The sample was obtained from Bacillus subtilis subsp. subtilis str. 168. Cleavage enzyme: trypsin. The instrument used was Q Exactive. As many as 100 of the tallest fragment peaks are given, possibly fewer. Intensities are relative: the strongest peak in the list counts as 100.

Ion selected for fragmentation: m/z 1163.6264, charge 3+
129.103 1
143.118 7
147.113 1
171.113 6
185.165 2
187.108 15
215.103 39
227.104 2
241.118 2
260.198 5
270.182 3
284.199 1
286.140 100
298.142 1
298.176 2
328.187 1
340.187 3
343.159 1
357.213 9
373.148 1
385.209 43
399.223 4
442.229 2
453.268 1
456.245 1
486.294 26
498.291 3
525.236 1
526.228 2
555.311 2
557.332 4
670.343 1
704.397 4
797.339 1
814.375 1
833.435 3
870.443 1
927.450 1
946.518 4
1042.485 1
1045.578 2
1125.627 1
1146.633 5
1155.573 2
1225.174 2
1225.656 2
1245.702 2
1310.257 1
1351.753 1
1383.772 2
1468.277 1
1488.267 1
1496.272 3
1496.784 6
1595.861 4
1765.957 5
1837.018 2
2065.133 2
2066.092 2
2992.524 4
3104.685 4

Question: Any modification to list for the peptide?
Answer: The answer is no.

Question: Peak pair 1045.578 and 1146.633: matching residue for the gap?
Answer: The distance between the peaks is 101.055, which fits the residue mass of threonine (T), 101.048.

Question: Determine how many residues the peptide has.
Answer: 35 amino acid residues.

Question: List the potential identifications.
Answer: DVAVIGGGNSGIEAAIDLAGIVNHVTVLEFAPELK (0.99)

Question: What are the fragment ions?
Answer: 129.103 -> y1-H2O, 143.118 -> internal-VA-CO, 147.113 -> y1, 171.113 -> internal-VA, 187.108 -> a2, 215.103 -> b2, 227.104 -> internal-PE, 260.198 -> y2, 270.182 -> internal-VAV, 286.140 -> b3, 298.142 -> internal-APE, 340.187 -> internal-PEL, 357.213 -> a4, 385.209 -> b4, 486.294 -> y4, 498.291 -> b5, 555.311 -> b6, 557.332 -> y5, 704.397 -> y6, 833.435 -> y7, 870.443 -> b10, 927.450 -> b11, 946.518 -> y8, 1045.578 -> y9, 1146.633 -> y10, 1225.174 -> y23^2, 1245.702 -> y11, 1496.272 -> y30^2, 1496.784 -> y13, 1595.861 -> y14, 1765.957 -> y16, 1837.018 -> y17, 2065.133 -> y19, 3104.685 -> y31